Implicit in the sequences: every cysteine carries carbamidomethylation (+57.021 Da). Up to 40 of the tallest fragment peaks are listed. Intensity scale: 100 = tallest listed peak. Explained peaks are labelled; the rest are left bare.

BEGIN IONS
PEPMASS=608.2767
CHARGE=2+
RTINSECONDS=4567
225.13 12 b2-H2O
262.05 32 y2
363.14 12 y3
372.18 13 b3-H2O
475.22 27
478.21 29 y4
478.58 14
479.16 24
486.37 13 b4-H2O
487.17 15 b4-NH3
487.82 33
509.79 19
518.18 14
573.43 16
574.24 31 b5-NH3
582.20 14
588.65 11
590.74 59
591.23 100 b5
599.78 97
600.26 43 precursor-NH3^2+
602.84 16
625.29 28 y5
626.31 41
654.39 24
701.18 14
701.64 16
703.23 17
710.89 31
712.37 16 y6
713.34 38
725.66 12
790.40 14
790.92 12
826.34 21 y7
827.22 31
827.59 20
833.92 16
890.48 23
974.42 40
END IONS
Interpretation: ELFNSFDTDK - near certain
Modified residues: none
Formula: C54H78N12O20
Explained intensity: 35%
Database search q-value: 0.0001
Species: Prymnesium parvum
Residues the ladder does not order: E1-F3, D9-K10

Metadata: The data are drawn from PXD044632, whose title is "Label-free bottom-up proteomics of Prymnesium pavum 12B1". The specimen is from Prymnesium parvum. The sample was digested using trypsin. The instrument was Orbitrap Fusion, and the fragmentation method was CID. MS2 resolution: low (0.5 m/z tolerance).